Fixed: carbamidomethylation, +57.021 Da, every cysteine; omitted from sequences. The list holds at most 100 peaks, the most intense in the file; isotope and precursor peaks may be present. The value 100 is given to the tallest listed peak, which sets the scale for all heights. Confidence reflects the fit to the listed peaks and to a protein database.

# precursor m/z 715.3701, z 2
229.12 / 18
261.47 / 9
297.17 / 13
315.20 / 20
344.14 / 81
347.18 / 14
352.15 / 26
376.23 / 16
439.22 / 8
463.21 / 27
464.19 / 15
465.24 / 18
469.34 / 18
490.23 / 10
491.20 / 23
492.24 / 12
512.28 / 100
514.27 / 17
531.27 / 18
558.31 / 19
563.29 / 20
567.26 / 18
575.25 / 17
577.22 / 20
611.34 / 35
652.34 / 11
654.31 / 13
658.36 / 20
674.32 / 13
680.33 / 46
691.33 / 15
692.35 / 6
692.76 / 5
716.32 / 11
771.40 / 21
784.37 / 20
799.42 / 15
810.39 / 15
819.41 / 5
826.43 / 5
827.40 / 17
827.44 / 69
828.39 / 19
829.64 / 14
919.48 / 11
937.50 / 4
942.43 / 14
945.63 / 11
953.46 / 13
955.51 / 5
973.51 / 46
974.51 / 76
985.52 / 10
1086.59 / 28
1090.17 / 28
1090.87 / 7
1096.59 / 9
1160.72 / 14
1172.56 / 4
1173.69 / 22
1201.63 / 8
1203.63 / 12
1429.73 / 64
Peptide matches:
* DLDLFSQVHDLK 99%
Modified residues: none | Calculated monoisotopic mass: 1428.7249 Da | Precursor mass error: +0.5 ppm | Share of listed intensity explained: 31% | Bonds covered: 7 of 11 | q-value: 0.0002 | Measured neutral mass: 1428.726 Da | Order not shown by the fragments: D1-L2, H9-K12
Ion assignments: b(2) = 229.12, b(3) = 344.14, b(4)-H2O = 439.22, y(4) = 512.28, y(5) = 611.34, b(6) = 691.33, y(7) = 826.43, y(8)-H2O = 955.51, y(8) = 973.51, y(9) = 1086.59, y(10) = 1201.63, p = 1429.73

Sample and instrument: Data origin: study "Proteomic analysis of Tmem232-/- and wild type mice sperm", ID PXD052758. The biological source of the sample is Mus musculus. Experimental condition: material: sperm from caudal epididymis; time: 8 weeks old; multiplexed genotypes: Tmem232 knockout and wild type. The digesting enzyme was trypsin. These spectra were measured on timsTOF Pro. Where isotope peaks gave a fragment's charge, it was converted to its singly charged m/z.